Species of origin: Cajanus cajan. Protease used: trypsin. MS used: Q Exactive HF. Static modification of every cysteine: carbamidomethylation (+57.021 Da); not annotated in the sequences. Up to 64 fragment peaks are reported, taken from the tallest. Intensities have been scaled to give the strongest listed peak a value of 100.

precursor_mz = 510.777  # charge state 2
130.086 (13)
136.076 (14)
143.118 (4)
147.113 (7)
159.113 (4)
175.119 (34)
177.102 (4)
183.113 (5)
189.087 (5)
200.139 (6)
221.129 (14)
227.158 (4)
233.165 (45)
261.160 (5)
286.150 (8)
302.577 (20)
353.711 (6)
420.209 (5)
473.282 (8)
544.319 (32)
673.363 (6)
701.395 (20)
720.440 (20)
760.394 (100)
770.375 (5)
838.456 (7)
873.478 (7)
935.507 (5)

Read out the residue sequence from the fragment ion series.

From precursor m/z 510.777 and charge 2+, the neutral mass comes to 1019.539 Da.

y-ion ladder, read starting at the C-terminus, from H2O plus a proton (19.018):
y1 175.119: +156.101 = R
y ion 473.282: +298.163 = an unassigned stretch
y ion 544.319: +71.037 = A
y ion 673.363: +129.044 = E
y ion 760.394: +87.031 = S
y ion 873.478: +113.084 = L/I
Between the last y ion and the whole peptide (MH+): 147.07 = F

Reading, N- to C-terminus: FLSEA[298.163]R (unresolved stretches are given as masses). Mass does not tell L from I, so L stands for either.

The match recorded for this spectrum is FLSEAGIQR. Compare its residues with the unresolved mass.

Gap 298.163 -> GIQ (298.164)
The whole peptide comes to 1019.540 Da, against 1019.539 measured.

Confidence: 0.99
Peak annotations:
760.394	y7
233.165	a2
175.119	y1
544.319	y5
473.282	y4
286.150	y2-NH3
873.478	y8
673.363	y6
261.160	b2